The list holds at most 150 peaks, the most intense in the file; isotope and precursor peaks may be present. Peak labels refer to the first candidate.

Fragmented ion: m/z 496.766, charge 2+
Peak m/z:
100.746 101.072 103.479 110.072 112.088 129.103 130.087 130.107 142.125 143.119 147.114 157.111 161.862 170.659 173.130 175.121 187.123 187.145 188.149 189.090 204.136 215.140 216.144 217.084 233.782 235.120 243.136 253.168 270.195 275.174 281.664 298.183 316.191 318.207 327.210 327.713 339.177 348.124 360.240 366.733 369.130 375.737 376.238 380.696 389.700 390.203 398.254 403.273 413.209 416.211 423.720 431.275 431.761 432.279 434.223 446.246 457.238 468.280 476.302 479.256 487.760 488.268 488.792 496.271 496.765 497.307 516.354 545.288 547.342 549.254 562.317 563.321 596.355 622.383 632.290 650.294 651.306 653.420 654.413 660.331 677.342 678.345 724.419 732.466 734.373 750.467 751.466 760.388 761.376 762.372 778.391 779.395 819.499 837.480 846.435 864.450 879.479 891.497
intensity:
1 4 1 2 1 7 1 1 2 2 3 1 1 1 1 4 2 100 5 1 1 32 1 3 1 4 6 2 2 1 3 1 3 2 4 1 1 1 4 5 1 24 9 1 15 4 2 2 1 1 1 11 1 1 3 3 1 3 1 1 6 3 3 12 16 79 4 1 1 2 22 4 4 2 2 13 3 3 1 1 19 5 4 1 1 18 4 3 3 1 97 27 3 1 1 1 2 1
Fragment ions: immonium R-NH3 = 112.088, y1-H2O = 129.103, y1-NH3 = 130.087, y1-H2O isotope = 130.107, y1 = 147.114, a2 = 187.145, a2 isotope = 188.149, internal-TD-CO = 189.090, b2 = 215.140, b2 isotope = 216.144, internal-TD = 217.084, y5++ = 281.664, b3-H2O = 298.183, b3 = 316.191, y6++ = 339.177, internal-TDM = 348.124, y3 = 360.240, y7-H2O++ = 380.696, y7++ = 389.700, y7++ isotope = 390.203, b4-H2O = 413.209, internal-MAGR = 416.211, b8++ = 423.720, y4 = 431.275, y4 isotope = 432.279, y8++ = 446.246, prec-H2O++ = 487.760, prec++ = 496.765, y5-NH3 = 545.288, y5 = 562.317, y5 isotope = 563.321, y6-NH3 = 660.331, y6 = 677.342, y6 isotope = 678.345, y7-H2O = 760.388, y7-NH3 = 761.376, y7 = 778.391, y7 isotope = 779.395, b8 = 846.435, y8 = 891.497
Top candidate: TITDMAGRK (99%)
Molecular formula: C40H73N13O14S | Explained intensity: 61% | Bond coverage: 7 of 8 | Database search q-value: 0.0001 | Protein: ABC transporter periplasmic binding domain protein (DEACI_0588, A0A8S0WE90) | Organism: Acididesulfobacillus acetoxydans | Stretches of unproven order: G7-R8

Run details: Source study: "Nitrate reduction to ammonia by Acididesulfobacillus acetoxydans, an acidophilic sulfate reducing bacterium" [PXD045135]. The sample originates from Acididesulfobacillus acetoxydans. enzyme=trypsin. Data were collected with HCD fragmentation on Orbitrap Exploris 480.